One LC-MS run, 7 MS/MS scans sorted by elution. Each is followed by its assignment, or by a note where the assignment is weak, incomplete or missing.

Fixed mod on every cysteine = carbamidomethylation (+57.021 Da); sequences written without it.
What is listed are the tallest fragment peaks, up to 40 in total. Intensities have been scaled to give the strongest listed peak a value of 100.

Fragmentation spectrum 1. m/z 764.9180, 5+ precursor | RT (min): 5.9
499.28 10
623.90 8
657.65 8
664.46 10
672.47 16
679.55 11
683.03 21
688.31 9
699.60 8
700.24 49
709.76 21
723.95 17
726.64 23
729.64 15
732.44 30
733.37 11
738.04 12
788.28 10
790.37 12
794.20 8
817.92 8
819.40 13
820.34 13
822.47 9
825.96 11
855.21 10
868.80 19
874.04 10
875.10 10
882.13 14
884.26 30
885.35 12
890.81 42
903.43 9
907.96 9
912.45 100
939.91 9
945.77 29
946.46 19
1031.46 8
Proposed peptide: unidentified

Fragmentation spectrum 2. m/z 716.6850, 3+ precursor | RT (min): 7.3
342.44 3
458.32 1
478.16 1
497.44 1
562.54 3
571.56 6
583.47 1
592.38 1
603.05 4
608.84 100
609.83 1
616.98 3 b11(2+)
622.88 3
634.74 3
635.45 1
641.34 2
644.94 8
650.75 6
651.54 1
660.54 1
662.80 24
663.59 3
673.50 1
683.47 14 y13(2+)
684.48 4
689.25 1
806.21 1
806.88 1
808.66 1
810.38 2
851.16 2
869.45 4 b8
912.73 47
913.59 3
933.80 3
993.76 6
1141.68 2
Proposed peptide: LQRLPSSSSEM[+15.9949]GSQDGSPLR
Confidence: unlikely

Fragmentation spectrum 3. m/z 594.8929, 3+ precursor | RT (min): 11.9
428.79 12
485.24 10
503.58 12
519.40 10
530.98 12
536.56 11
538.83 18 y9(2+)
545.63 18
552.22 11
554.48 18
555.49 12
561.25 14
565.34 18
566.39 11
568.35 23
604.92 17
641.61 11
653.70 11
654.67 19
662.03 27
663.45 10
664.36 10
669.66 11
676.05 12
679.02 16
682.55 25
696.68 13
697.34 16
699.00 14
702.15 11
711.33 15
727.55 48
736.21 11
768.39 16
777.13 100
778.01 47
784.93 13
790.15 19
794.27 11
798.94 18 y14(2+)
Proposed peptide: ADGESCSASM[+15.9949]M[+15.9949]YQEGK
Confidence: probable
Mods: oxidation on M10 and oxidation on M11
Calculated mass: 1781.6543 Da
Intensity explained: 5%
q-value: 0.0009
Source protein: Antithrombin-III (SERPINC1, P01008)
Order not shown by the fragments: A1-D2, G3-S7, A8-K16

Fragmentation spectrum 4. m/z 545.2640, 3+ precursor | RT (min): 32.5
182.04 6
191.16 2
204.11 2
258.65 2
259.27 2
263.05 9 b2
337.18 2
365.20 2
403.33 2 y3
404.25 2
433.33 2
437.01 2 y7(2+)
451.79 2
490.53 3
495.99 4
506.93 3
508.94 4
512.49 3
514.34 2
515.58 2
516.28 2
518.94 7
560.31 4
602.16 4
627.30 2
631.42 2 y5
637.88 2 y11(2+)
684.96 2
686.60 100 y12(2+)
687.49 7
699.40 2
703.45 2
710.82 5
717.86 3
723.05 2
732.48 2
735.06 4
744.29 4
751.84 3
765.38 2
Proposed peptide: DM[+15.9949]PASEDLQDLQKK
Confidence: confident
Mods: oxidation on M2
Calculated mass: 1632.7665 Da
Intensity explained: 54%
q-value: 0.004
Source protein: Selenoprotein P (SELENOP, P49908)
Order not shown by the fragments: D1-M2, A4-D7, L8-Q9, D10-L11, Q12-K14

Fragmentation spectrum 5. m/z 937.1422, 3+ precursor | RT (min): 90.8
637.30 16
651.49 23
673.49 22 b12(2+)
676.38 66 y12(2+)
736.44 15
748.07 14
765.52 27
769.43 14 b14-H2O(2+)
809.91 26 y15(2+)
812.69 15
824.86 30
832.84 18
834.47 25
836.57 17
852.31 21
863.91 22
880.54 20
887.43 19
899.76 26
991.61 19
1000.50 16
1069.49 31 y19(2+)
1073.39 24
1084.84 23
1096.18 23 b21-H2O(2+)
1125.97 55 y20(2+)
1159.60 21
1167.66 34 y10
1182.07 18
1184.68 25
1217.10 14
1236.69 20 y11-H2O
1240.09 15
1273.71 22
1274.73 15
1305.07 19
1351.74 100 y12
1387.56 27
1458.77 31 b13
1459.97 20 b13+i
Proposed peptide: GYPKLLQDEFPGIPSPLDAAVECHR
Confidence: probable
Mods: only the fixed ones
Calculated mass: 2808.3905 Da
Intensity explained: 44%
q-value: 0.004
Source protein: Hemopexin (HPX, P02790)
Order not shown by the fragments: G1-L5, Q7-F10, P11-G12, P14-S15, P16-R25

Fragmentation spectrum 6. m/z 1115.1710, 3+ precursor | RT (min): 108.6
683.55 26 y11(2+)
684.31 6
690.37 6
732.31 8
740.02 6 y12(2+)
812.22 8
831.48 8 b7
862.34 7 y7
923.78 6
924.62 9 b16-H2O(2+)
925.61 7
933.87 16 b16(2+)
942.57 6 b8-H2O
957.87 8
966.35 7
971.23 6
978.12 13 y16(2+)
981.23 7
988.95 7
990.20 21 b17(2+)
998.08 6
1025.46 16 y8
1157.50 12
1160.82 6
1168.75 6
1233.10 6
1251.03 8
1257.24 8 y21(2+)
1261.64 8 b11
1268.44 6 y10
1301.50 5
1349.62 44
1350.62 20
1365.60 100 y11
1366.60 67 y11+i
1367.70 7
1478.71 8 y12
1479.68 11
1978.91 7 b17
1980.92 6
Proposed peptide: KDDIMLDEGMLQSLM[+15.9949]ELPDQYNYGM[+15.9949]YAK
Confidence: likely
Close rivals: KDDIMLDEGM[+15.9949]LQSLMELPDQYNYGM[+15.9949]YAK (unlikely)
Source protein: Complement component C8 alpha chain (C8A, P07357)

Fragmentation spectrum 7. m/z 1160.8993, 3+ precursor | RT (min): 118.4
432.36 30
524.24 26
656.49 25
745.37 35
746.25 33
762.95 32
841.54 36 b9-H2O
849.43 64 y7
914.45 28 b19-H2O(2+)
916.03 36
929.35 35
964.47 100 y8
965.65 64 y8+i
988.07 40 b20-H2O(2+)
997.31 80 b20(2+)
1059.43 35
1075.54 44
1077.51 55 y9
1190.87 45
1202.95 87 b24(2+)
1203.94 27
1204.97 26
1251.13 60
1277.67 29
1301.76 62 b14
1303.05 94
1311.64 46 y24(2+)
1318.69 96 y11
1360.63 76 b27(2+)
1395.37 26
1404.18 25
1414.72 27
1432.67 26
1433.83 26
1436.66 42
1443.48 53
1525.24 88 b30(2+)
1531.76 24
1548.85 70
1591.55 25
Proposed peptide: SFAAGIQALGGTNINDAMLM[+15.9949]AVQLLDSSNQEER
Confidence: possible
Close rivals: SFAAGIQALGGTNINDAM[+15.9949]LMAVQLLDSSNQEER (unlikely)
Source protein: Inter-alpha-trypsin inhibitor heavy chain H4 (ITIH4, Q14624)

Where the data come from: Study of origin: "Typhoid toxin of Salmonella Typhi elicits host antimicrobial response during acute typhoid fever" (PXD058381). The biological material was derived from Homo sapiens. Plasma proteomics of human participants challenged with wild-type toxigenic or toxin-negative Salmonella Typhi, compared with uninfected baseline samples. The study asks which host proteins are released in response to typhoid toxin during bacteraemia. Experimental condition: material: blood plasma, immunodepleted of 14 abundant proteins. The proteins had been digested by trypsin. Fragmentation by CID; spectra measured on LTQ Orbitrap Elite. Fragment masses are of low resolution, good to about 0.5 m/z.